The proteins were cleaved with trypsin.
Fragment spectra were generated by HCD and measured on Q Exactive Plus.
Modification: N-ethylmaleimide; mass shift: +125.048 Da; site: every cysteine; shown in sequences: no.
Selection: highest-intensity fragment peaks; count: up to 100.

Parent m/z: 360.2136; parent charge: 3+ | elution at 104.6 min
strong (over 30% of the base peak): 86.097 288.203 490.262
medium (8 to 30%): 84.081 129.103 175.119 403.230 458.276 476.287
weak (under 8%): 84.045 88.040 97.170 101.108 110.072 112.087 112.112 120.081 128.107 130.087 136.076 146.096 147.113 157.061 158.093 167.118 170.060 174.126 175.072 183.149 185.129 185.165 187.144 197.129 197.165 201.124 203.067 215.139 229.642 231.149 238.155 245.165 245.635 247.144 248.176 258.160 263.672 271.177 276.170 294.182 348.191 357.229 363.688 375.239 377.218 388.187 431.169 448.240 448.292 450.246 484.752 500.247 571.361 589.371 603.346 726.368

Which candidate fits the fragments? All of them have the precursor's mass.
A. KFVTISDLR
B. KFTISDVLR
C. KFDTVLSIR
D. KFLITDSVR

A
b and y ion matches: 10 for A, 4 for B, 4 for C and 3 for D.

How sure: 99%
Fragment matches: imm(L/I) = 86.097, y2+ = 288.203, y4+ = 490.262, imm(K-NH3) = 84.081, b4-H2O+ = 458.276, b4+ = 476.287, y3+ = 403.230, y1+ = 175.119, imm(F) = 120.081, b3+ = 375.239, y4++ = 245.635, b5+ = 589.371, y2-NH3+ = 271.177, internal-SD = 203.067, b3-H2O+ = 357.229, b4-H2O++ = 229.642, internal-TI = 215.139, y5+ = 603.346, y1-NH3+ = 158.093, internal-VT = 201.124, internal-TI-CO = 187.144, internal-SD-CO = 175.072, internal-FV = 247.144, a1+ = 101.108, a4+ = 448.292, b5-H2O+ = 571.361, imm(D) = 88.040, imm(R-NH3) = 112.087, internal-FVT = 348.191, a2+ = 248.176, b2-H2O+ = 258.160, b2+ = 276.170, internal-TI-H2O = 197.129